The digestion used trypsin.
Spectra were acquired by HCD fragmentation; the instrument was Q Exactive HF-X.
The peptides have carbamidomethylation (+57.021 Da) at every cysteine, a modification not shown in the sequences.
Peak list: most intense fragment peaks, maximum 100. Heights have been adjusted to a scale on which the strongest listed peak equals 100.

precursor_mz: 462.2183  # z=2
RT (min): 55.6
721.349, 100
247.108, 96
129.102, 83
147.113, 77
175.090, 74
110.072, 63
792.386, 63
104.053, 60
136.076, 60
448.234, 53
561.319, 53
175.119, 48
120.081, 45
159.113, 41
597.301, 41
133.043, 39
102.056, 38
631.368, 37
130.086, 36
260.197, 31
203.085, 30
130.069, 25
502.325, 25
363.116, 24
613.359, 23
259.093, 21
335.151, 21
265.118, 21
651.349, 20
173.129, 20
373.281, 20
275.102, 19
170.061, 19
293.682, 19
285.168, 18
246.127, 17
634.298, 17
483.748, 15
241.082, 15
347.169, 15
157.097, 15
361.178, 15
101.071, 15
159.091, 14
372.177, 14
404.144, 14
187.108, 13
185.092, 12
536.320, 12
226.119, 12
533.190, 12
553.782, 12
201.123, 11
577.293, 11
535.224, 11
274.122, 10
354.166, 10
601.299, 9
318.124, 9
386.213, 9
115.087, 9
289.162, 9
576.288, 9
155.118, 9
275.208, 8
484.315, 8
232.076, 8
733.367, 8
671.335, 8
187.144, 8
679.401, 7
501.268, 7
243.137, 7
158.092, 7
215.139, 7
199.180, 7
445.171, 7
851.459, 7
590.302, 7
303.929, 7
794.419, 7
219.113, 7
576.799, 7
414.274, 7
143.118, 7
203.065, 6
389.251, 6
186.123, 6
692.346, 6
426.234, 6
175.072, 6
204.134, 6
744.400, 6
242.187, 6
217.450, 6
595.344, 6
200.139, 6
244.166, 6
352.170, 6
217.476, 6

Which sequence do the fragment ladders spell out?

The neutral mass calculated from the precursor m/z 462.2183 and charge 2+ is 922.422 Da.

Series: y; read from: C-terminus; start: water plus a proton (19.018):
y1 175.119: +156.101 = R
y2 335.151: +160.032 = C(+57.02)
y3 448.234: +113.083 = L/I
y4 561.319: +113.085 = L/I
y5 721.349: +160.030 = C(+57.02)
y6 792.386: +71.037 = A
From the last y ion to the intact peptide (MH+): 131.04 = M

b ions in order from the N-terminus, measured from a proton (1.007):
b2 203.085: +202.078 = maybe A + M, or D + S, or T + T; order not shown
b3 363.116: +160.031 = C(+57.02)

With a calculated mass of 922.419 Da, MACLLCR is the matched peptide. The ladders do not distinguish L from I.

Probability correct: 0.99
Annotation: immonium M 104.053, immonium C(cam) 133.043, y1-NH3 158.092, a2 175.090, y1 175.119, b2 203.085, y2-NH3 318.124, y2 335.151, y5(2+) 361.178, b3 363.116, y3 448.234, y4 561.319, y5 721.349, y6 792.386